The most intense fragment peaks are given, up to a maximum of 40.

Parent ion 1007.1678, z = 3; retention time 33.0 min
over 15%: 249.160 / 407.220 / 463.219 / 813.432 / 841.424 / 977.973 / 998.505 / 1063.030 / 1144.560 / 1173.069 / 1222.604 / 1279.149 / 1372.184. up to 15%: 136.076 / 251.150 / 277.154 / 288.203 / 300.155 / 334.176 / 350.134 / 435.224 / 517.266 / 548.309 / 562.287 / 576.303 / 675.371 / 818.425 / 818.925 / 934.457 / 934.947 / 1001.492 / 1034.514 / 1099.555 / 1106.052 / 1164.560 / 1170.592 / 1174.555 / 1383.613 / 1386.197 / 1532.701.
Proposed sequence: IYGELVGYGISADAYHLTAPDPEGRGAAR
Confidence: strong
Chemical formula: C134H203N37O43 | Matched intensity: 80% | Cleavages seen: 12 of 28 | Source protein: 3-oxoacyl-[acyl-carrier-protein] synthase 2 (Amuc_1327, B2UKM8) | Position in protein: 255-283 | Species: Akkermansia muciniphila | Measured neutral mass: 3018.482 Da | Stretches of unproven order: I1-Y2, A12-D13, A14-D21, P22-R29
Fragment matches:
- 813.432: y8
- 407.220: y8^2+
- 841.424: y16^2+
- 934.457: y18^2+ +AD
- 977.973: y19^2+ +S
- 1034.514: y20^2+ +I
- 1063.030: y21^2+ +G
- 1144.560: y22^2+ +Y
- 1173.069: y23^2+ +G
- 1222.604: y24^2+ +V
- 1279.149: y25^2+ +L
- 1372.184: y27^2+ +GE
- 277.154: b2 +IY
- 334.176: b3 +G
- 463.219: b4 +E
- 576.303: b5 +L
- 675.371: b6 +V
- 1164.560: y23-17^2+
- 249.160: a2
- 435.224: a4
- 548.309: a5
- 1001.492: precursor-17^3+
- 251.150: int. HL
- 300.155: int. GEL
- 350.134: int. YGE
- 136.076: imm Y

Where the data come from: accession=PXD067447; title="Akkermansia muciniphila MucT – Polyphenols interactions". Sample origin: Akkermansia muciniphila ATCC BAA-835. Conditions of this sample: strain: MucT (ATCC BAA-835); material: cells; medium: basal medium; treatment: vehicle control; time: 12 h. The proteins had been digested by trypsin. Instrument = Orbitrap Exploris 480; fragmentation = HCD.